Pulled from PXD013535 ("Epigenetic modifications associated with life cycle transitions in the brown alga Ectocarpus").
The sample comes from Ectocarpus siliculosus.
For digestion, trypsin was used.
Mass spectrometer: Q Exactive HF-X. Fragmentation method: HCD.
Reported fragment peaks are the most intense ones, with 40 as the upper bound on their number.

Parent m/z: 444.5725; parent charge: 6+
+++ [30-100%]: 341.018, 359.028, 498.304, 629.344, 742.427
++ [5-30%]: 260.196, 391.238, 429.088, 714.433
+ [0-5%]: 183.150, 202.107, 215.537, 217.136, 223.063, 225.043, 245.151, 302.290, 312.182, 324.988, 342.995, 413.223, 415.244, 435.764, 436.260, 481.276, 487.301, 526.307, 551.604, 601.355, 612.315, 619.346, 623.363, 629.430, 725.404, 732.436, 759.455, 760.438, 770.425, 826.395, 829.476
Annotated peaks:
- y5, 623.363
- y3, 413.223
- y4, 526.307
- y6, 770.425
- b14++, 826.395
Sequences that fit:
  DTKRPDVQQFHNANIKFPLTHR: 90%
PTMs: none
Molecular formula: C118H184N38O33
Error: +1.0 ppm
Share of listed intensity explained: 3%
Bonds covered: 5 of 21
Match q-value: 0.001
Measured neutral mass: 2661.391 Da